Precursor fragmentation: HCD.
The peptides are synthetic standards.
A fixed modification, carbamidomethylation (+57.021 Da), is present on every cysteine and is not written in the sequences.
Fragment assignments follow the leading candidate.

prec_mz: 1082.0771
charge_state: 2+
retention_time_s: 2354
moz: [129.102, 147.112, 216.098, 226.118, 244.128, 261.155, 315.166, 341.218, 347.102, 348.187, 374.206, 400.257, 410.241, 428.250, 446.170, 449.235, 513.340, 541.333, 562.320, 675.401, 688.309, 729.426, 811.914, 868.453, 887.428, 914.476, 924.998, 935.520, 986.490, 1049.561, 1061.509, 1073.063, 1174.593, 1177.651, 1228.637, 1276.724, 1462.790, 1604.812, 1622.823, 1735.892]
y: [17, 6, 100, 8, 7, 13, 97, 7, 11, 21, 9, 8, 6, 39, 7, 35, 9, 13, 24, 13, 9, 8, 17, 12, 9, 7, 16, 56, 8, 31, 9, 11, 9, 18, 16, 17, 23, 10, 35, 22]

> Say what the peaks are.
{"y1": 147.112, "y2": 261.155, "y3": 348.187, "y4": 449.235, "y5": 562.320, "y6": 675.401, "y8": 935.520, "y9": 1049.561, "y10": 1177.651, "y11": 1276.724, "y13": 1462.790, "y14": 1622.823, "y14^2+": 811.914, "y15": 1735.892, "y15^2+": 868.453, "y16^2+": 924.998, "b2": 216.098, "b3": 315.166, "b4": 428.250, "b5": 541.333, "b8": 887.428, "b9": 986.490, "b11": 1228.637, "y1-18": 129.102, "y2-17": 244.128, "y14-18": 1604.812, "b4-18": 410.241, "a4": 400.257, "a5": 513.340, "prec-18^2+": 1073.063, "int(QVL)": 341.218, "int(CGE)": 347.102, "int(PYL)": 374.206, "int(CGEV)": 446.170}

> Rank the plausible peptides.
SQVLLCGEVKNPYLLTSNK
Confidence in the match: confident
Other possibilities: none

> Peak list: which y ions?
y1, y2, y3, y4, y5, y6, y8, y9, y10, y11, y13, y14, y15 and y16.

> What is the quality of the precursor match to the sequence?
Using the theoretical m/z of 1082.0775, one obtains an error of -0.4 ppm.

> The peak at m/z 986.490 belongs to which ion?
m/z 986.490, ion b9, the first 9 residues (SQVLLCGEV), charge 1+.